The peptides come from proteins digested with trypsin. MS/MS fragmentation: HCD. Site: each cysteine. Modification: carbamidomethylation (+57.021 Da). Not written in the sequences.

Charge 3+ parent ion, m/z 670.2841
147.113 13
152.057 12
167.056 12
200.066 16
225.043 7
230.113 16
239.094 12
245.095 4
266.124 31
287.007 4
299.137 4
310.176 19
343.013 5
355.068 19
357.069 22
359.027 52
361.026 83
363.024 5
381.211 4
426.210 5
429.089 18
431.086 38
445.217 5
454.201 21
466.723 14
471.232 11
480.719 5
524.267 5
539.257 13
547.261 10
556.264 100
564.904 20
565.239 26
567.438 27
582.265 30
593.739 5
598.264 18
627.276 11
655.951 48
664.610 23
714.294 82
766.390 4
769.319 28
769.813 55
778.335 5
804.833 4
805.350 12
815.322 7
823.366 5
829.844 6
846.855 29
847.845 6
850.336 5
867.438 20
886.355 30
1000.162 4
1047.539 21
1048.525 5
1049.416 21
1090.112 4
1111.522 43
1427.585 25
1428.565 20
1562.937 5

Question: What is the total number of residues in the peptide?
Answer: Peptide length = 17 residues.

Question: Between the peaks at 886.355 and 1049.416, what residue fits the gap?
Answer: The interval measures 163.061 and matches tyrosine (Y), residue mass 163.063.

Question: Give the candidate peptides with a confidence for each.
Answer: [+43.0058]-SSVHQPGSHYCQGCAYK
Est. probability: 0.99

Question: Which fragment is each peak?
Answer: y1+ = 147.11 | y2+ = 310.18 | y3+ = 381.21 | y5+ = 598.26 | y7+ = 886.36 | y8+ = 1049.42 | y9++ = 593.74 | y12+ = 1427.59 | y12++ = 714.29 | y13++ = 778.34 | y14++ = 846.86 | y14+++ = 564.90 | b4+ = 454.20 | b5+ = 582.27 | b8+ = 823.37 | b9++ = 480.72 | b15++ = 850.34 | y13-H2O++ = 769.32 | y13-NH3++ = 769.81 | b2-H2O+ = 200.07 | b3-H2O+ = 299.14 | b5-NH3+ = 565.24 | b8-H2O+ = 805.35 | a4+ = 426.21 | precursor-NH3+++ = 664.61